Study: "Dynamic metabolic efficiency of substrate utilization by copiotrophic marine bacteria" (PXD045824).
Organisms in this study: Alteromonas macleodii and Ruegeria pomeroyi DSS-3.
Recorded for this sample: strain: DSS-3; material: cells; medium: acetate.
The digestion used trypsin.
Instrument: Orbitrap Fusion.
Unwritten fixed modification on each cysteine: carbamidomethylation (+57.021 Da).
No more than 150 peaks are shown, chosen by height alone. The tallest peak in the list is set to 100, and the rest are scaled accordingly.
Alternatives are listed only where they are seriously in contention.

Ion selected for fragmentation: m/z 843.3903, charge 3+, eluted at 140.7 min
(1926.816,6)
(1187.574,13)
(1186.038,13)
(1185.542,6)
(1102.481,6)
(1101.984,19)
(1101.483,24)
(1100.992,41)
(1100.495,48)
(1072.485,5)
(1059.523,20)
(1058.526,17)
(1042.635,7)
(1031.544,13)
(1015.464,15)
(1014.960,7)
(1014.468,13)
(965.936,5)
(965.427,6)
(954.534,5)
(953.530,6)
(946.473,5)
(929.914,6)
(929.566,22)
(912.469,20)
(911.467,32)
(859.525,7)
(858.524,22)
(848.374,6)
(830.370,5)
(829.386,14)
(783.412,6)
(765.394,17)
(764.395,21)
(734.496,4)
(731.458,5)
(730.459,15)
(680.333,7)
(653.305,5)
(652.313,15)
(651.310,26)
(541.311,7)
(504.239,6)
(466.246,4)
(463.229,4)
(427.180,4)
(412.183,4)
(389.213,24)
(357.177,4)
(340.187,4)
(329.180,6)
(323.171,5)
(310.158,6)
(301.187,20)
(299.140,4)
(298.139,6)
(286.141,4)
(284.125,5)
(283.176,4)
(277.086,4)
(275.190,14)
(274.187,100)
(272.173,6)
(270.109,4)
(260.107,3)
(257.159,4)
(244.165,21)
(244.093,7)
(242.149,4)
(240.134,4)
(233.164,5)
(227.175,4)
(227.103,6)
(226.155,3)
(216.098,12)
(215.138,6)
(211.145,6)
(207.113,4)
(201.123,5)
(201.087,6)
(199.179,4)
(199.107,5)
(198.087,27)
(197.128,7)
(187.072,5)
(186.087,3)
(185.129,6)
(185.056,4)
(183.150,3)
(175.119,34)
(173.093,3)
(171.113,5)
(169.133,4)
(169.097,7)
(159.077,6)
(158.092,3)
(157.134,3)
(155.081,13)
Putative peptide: ASGIGDVAYMGPEAEFFLFDDVR with a sodium ion in place of a proton (+21.982 Da); the site is not settled
Assignment confidence: fairly confident, 90%
Source protein: Glutamine synthetase (glnA, Q5LR37) | Taxon: Ruegeria pomeroyi
Ion assignments: {"155.081": "GP internal", "158.092": "y1-NH3", "159.077": "b2", "171.113": "GI internal", "173.093": "AE-CO internal", "175.119": "y1", "198.087": "b3-H2O", "201.087": "AE internal", "216.098": "b3", "257.159": "y2-NH3", "274.187": "y2", "275.190": "y2 M+1", "286.141": "IGD internal", "301.187": "a4", "329.180": "b4", "389.213": "y3", "504.239": "y4", "651.310": "y5", "652.313": "y5 M+1", "764.395": "y6", "765.394": "y6 M+1", "911.467": "y7", "912.469": "y7 M+1", "965.427": "b10", "1014.468": "y17++", "1058.526": "y8", "1059.523": "y8 M+1", "1100.495": "y19++", "1100.992": "y19++ M+1", "1185.542": "y21++", "1186.038": "y21++ M+1", "1187.574": "y9"}